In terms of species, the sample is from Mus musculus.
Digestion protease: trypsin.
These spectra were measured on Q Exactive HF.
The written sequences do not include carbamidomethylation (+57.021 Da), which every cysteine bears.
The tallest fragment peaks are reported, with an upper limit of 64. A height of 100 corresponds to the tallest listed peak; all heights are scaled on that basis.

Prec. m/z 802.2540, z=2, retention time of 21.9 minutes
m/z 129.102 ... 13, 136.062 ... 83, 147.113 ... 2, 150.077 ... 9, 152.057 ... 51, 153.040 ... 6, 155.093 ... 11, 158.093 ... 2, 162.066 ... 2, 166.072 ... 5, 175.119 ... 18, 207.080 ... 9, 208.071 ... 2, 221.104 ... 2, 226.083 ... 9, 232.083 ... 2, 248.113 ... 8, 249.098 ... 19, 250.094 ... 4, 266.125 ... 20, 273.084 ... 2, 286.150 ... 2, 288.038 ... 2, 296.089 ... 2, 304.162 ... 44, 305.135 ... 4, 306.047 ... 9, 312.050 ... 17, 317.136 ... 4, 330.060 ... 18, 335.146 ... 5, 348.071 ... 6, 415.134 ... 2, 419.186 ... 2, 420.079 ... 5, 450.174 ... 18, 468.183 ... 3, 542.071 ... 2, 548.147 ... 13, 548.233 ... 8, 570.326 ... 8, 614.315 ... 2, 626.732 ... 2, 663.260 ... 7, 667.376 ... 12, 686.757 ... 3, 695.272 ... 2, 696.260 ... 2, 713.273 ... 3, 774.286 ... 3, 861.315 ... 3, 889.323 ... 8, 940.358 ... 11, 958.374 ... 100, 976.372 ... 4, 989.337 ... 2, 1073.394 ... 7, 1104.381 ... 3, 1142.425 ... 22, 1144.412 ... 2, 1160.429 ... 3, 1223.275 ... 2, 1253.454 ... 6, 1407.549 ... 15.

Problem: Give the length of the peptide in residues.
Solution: 12 amino acid residues.

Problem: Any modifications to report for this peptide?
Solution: Yes, report phosphorylation on S3 and phosphorylation on S6.

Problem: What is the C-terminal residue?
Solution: Residue: arginine (R).

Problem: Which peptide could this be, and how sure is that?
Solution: HQS[Phospho]DPS[Phospho]EDEDER
Match confidence: secure

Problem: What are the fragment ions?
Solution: 158.093 y1-NH3, 175.119 y1, 248.113 b2-H2O, 249.098 b2-NH3, 266.125 b2, 286.150 y2-H2O, 304.162 y2, 335.146 b3-H3PO4, 419.186 y3, 450.174 b4-H3PO4, 548.147 b4, 548.233 y4, 663.260 y5, 774.286 y6-H2O, 861.315 y7-H3PO4, 958.374 y8-H3PO4, 1073.394 y9-H3PO4

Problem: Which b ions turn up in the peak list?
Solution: b2 and b4.

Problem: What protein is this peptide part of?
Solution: Serine/threonine-protein kinase Sgk3 (Sgk3, Q9ERE3), residues 124 to 135.